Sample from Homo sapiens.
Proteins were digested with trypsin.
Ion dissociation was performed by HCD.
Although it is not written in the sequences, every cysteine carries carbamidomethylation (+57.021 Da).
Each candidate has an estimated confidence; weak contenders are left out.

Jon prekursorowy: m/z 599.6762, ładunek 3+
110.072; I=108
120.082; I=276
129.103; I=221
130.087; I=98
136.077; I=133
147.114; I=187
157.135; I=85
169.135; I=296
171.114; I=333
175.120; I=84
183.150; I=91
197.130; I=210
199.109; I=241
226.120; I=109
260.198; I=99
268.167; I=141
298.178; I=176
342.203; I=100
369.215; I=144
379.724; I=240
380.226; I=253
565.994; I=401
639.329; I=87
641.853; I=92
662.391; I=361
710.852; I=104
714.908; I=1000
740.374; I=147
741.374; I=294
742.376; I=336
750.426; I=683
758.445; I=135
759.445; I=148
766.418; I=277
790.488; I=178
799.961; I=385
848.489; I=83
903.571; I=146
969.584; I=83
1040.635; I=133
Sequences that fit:
  TPVAPQYHLKPSAFLK (confidence 99%)
Elemental formula: C86H133N21O21
Monoisotopic mass: 1795.9985 Da
Precursor error: +4.6 ppm
Explained intensity: 72%
Bond coverage: 10 of 15
Protein's organism: Homo sapiens
Neutral mass: 1796.007 Da
Order not shown by the fragments: P5-Y7, P11-F14
Ions assigned:
110.072; I=108 (immonium H)
120.082; I=276 (immonium F)
129.103; I=221 (y1-18)
130.087; I=98 (y1-17)
136.077; I=133 (immonium Y)
147.114; I=187 (y1)
157.135; I=85 (none)
169.135; I=296 (int. PV-28)
171.114; I=333 (a2)
175.120; I=84 (none)
183.150; I=91 (none)
197.130; I=210 (int. PV)
199.109; I=241 (b2)
226.120; I=109 (int. PQ)
260.198; I=99 (y2)
268.167; I=141 (int. PVA)
298.178; I=176 (b3)
342.203; I=100 (none)
369.215; I=144 (b4)
379.724; I=240 (none)
380.226; I=253 (none)
565.994; I=401 (y15^3+)
639.329; I=87 (int. PQYHL)
641.853; I=92 (none)
662.391; I=361 (y6)
710.852; I=104 (none)
714.908; I=1000 (y12^2+)
740.374; I=147 (none)
741.374; I=294 (none)
742.376; I=336 (none)
750.426; I=683 (y13^2+)
758.445; I=135 (none)
759.445; I=148 (none)
766.418; I=277 (none)
790.488; I=178 (y7)
799.961; I=385 (y14^2+)
848.489; I=83 (y15^2+)
903.571; I=146 (y8)
969.584; I=83 (none)
1040.635; I=133 (y9)